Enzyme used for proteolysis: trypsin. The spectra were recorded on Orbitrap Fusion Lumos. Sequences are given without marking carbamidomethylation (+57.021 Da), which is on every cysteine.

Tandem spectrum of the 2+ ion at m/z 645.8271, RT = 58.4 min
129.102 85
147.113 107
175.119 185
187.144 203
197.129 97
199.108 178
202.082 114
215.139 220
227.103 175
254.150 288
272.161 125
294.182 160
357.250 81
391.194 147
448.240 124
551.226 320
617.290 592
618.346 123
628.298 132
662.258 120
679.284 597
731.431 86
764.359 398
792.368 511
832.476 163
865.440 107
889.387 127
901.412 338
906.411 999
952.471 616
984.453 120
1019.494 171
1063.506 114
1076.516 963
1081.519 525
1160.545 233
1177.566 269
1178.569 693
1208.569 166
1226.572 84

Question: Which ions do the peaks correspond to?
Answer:
- 175.119: y1
- 187.144: a2
- 197.129: b2-H2O
- 215.139: b2
- 254.150: b3-H2O
- 272.161: b3
- 391.194: y3
- 551.226: y4
- 662.258: y5-NH3
- 679.284: y5
- 792.368: y6
- 889.387: y7-NH3
- 906.411: y7
- 1019.494: y8
- 1076.516: y9
- 1160.545: y10-NH3
- 1177.566: y10

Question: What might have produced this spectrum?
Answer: LTGLNLQCSER (99%)
Apparently also in the isolation window: LPESSNIQEFK (2+), giving y1 147.113, y2 294.182, b6 628.298, y7 865.440, y8 952.471, y9 1081.519, y10 1178.569